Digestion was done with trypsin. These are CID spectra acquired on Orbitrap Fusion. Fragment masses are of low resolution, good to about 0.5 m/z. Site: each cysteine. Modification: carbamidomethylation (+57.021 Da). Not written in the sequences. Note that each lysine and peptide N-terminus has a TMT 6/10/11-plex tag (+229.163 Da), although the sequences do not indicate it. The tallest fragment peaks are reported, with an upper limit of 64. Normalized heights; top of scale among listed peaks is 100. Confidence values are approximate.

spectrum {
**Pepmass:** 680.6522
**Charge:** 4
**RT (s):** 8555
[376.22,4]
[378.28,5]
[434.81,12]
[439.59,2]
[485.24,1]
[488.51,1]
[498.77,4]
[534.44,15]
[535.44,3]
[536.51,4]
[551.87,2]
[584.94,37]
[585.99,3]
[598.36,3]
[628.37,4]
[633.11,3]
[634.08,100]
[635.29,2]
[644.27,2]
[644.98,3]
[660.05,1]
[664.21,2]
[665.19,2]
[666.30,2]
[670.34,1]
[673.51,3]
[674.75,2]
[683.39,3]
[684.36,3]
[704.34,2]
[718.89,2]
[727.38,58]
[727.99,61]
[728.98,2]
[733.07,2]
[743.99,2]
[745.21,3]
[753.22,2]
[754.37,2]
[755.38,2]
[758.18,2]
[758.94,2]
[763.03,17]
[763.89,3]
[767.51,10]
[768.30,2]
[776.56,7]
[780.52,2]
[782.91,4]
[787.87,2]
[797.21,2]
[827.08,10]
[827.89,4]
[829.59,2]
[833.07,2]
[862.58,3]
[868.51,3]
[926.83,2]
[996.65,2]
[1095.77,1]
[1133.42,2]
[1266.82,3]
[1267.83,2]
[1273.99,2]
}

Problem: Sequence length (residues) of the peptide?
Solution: Length: 23 residues.

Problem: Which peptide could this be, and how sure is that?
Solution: AAALQALQAQAPTSPPPPPPPLK
Chance of being right: 0.99
Alternative assignments: n/a

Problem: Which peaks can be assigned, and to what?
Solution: 376.22 -> y1+; 434.81 -> b7++; 534.44 -> b9++; 536.51 -> y8++; 584.94 -> y9++; 628.37 -> y10++; 634.08 -> b11++; 673.51 -> b12-H2O++; 683.39 -> y4+; 684.36 -> b5+; 727.38 -> y12++; 733.07 -> b13++; 755.38 -> b6+; 763.03 -> y13++; 767.51 -> b14-H2O++; 776.56 -> b14++; 780.52 -> y5+; 827.08 -> y14++; 862.58 -> y15++; 868.51 -> b7+; 926.83 -> y16++; 1266.82 -> b11+; 1267.83 -> b11+ isotope

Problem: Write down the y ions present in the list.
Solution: y1, y4, y5, y8, y9, y10, y12, y13, y14, y15 and y16.

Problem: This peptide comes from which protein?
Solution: Zinc finger protein 579 (ZNF579, Q8NAF0), residues 470 to 492.

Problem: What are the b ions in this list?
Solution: b5, b6, b7, b9, b11, b13 and b14.